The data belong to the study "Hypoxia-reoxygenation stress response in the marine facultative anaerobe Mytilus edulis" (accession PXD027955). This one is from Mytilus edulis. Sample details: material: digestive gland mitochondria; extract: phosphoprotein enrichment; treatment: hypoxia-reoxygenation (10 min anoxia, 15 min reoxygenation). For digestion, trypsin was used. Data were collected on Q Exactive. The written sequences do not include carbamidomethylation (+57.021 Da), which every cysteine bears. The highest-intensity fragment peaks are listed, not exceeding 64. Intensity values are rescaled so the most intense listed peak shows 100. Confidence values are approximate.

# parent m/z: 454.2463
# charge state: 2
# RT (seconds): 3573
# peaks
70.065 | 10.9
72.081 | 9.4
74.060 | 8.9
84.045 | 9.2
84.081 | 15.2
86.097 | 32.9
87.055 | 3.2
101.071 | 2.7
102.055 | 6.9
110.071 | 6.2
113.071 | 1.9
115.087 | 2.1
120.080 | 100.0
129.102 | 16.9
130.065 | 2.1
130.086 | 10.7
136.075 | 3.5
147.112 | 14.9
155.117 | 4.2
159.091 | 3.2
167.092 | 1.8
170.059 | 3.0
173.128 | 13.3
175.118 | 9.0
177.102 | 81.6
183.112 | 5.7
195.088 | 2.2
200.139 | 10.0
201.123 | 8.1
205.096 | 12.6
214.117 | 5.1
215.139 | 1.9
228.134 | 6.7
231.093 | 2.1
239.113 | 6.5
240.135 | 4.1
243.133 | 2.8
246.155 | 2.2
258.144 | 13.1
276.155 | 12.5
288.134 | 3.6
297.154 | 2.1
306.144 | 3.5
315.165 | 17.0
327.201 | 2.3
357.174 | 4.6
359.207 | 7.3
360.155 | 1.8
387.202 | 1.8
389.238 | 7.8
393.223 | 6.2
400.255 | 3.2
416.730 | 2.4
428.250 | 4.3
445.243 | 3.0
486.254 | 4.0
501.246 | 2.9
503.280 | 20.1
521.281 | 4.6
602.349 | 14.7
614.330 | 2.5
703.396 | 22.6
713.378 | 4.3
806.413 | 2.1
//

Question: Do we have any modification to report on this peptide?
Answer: No, nothing to report.

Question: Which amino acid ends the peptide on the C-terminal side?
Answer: Lysine, symbol K.

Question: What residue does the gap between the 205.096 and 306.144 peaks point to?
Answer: Gap 101.048: threonine (T), residue mass 101.048.

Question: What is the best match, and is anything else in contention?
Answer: GFTVNIEK
Confidence: firm
Not ruled out: none in contention

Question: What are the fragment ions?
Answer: 72.081 = imm. V; 74.060 = imm. T; 84.045 = imm. E-H2O; 84.081 = imm. K-NH3; 86.097 = imm. L/I; 87.055 = imm. N; 102.055 = imm. E; 120.080 = imm. F; 129.102 = y1-H2O; 130.086 = y1-NH3; 147.112 = y1; 173.128 = internal-TV-CO; 177.102 = a2; 183.112 = internal-TV-H2O; 200.139 = internal-NI-CO; 201.123 = internal-TV; 205.096 = b2; 214.117 = internal-VN; 215.139 = internal-IE-CO; 228.134 = internal-NI; 243.133 = internal-IE; 258.144 = y2-H2O; 276.155 = y2; 288.134 = b3-H2O; 297.154 = internal-TVN-H2O; 306.144 = b3; 315.165 = internal-TVN; 327.201 = internal-VNI; 357.174 = internal-NIE; 387.202 = b4-H2O; 389.238 = y3; 416.730 = y7-H2O++; 428.250 = internal-TVNI; 445.243 = prec-H2O++; 486.254 = y4-NH3; 501.246 = b5-H2O; 503.280 = y4; 602.349 = y5; 614.330 = b6-H2O; 703.396 = y6

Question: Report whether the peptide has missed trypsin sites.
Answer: None present.

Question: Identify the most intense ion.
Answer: m/z 120.080 is imm. F: the immonium ion of phenylalanine.

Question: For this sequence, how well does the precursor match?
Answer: Theoretical m/z = 454.2478, thus error = -3.3 ppm.

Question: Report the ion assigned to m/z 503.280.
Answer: m/z 503.280 = y4; the last 4 residues (NIEK), charge 1+.